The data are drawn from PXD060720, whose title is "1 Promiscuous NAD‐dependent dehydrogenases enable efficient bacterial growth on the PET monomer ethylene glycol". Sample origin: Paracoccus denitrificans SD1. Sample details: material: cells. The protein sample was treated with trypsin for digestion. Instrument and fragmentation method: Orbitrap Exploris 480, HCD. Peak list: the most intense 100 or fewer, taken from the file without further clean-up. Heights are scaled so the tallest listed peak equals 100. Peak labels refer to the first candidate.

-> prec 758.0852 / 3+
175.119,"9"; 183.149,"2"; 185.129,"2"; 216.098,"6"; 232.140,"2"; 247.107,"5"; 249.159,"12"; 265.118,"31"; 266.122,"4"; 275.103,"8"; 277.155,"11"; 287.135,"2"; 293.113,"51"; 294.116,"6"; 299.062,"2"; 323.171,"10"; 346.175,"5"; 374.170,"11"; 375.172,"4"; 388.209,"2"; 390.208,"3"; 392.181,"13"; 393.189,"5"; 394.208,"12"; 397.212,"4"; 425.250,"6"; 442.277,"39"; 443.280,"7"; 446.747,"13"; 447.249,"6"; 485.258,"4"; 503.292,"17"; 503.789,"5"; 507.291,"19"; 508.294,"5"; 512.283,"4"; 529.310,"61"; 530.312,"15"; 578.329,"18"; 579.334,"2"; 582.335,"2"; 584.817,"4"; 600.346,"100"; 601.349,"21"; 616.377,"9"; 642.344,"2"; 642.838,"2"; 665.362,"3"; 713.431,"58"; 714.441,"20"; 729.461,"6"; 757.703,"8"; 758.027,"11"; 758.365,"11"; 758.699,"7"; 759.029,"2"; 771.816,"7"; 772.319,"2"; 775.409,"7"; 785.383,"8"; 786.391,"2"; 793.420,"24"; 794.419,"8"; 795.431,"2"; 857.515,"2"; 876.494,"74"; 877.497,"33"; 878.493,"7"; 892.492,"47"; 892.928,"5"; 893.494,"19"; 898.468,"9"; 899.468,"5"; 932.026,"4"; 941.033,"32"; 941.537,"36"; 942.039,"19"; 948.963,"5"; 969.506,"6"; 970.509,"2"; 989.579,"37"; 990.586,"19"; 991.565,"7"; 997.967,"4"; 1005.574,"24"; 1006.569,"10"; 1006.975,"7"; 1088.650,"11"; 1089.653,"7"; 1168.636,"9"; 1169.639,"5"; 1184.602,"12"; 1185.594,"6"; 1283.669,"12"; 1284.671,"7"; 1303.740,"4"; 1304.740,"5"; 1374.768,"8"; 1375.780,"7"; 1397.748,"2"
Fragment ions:
y1	175.119
internal-AI	185.129
internal-SQ	216.098
y2	232.140
internal-LY-CO	249.159
a2	265.118
a2 isotope	266.122
b2-H2O	275.103
internal-LY	277.155
internal-ASQ	287.135
b2	293.113
b2 isotope	294.116
internal-PPQ	323.171
b3-H2O	374.170
b3-H2O isotope	375.172
b3	392.181
internal-PPQA	394.208
y4-NH3	425.250
y4	442.277
y4 isotope	443.280
internal-PPQAI	507.291
internal-PPQAI isotope	508.294
y5-NH3	512.283
y5	529.310
y5 isotope	530.312
internal-PPQAIA	578.329
internal-PPQAIA isotope	579.334
y6-H2O	582.335
y6	600.346
y6 isotope	601.349
y7	713.431
b7	785.383
b7 isotope	786.391
y8	876.494
y8 isotope	877.497
y8 2nd isotope	878.493
b8	898.468
b8 isotope	899.468
y18-H2O(2+)	932.026
y18(2+)	941.033
y18(2+) isotope	941.537
y18(2+) 2nd isotope	942.039
b9	969.506
b9 isotope	970.509
y9	989.579
y9 isotope	990.586
y10	1088.650
y10 isotope	1089.653
b11	1184.602
b12	1283.669
b12 isotope	1284.671
y12	1303.740
y12 isotope	1304.740
y13	1374.768
y13 isotope	1375.780
Best match: EYVPPQAIASQVLYLASPLGR [99%]
Mods: none
Chemical formula: C105H166N26O30
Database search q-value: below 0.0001
Protein's organism: Paracoccus denitrificans
Observed mass: 2271.234 Da